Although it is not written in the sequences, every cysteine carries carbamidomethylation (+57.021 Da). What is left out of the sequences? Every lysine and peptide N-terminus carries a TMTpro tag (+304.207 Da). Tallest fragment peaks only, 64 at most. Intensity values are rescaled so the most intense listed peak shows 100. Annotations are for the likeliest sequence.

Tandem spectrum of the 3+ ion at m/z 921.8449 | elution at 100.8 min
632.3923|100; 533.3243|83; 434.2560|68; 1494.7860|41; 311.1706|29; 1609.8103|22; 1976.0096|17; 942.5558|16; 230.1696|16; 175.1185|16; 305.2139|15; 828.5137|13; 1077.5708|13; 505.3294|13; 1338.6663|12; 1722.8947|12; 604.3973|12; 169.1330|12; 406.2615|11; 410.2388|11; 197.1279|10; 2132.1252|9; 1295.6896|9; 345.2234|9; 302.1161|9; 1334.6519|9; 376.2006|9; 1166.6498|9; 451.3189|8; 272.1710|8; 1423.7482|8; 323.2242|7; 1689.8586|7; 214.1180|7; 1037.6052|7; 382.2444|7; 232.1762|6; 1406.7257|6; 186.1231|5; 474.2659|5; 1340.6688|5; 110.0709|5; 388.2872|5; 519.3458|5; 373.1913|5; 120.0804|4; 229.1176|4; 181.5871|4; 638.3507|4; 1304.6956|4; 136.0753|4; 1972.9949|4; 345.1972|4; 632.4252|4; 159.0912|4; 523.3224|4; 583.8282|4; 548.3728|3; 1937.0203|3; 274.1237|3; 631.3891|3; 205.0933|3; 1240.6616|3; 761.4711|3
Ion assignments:
ion	m/z
y(1) +R	175.1185
y(3) +VA	345.2234
y(4) +E	474.2659
y(6) +MK	1037.6052
y(7) +E	1166.6498
y(7) 2+	583.8282
y(8) +E	1295.6896
y(9) +Q	1423.7482
y(10) +A	1494.7860
y(11) +D	1609.8103
y(12) +L	1722.8947
y(16)	2132.1252
b(1) +E	434.2560
b(2) +V	533.3243
b(3) +V	632.3923
b(5) +PV	828.5137
b(6) +N	942.5558
y(9)-NH3	1406.7257
a(1)	406.2615
a(2)	505.3294
a(3)	604.3973
internal-VP-CO	169.1330
internal-VN-CO	186.1231
internal-VP	197.1279
internal-VN	214.1180
internal-LD	229.1176
internal-PVN	311.1706
internal-VPVN	410.2388
internal-PVNVL	523.3224
internal-PVNVLD	638.3507
cleaved tag	305.2139
Call: EVVPVNVLDAQEEMKEVAR (prob. 99%)
Formula: C108[13C]14H205N27[15N]4O38S
Cleavages seen: 15 of 18
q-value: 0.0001
Protein's organism: Mus musculus
Neutral mass: 2762.513 Da
Order not fixed by the main ion series: P4-V5, M14-K15, V17-A18

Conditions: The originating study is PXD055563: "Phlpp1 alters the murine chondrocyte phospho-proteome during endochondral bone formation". Species of origin: Mus musculus. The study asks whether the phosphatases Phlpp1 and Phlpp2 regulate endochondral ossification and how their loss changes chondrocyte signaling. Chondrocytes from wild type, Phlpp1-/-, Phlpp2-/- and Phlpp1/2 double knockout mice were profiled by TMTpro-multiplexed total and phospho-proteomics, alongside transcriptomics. Recorded for this sample: material: chondrocytes; extract: total protein (unenriched); fraction: 10. Proteins were digested with trypsin. Note that the instrument was Orbitrap Fusion Lumos.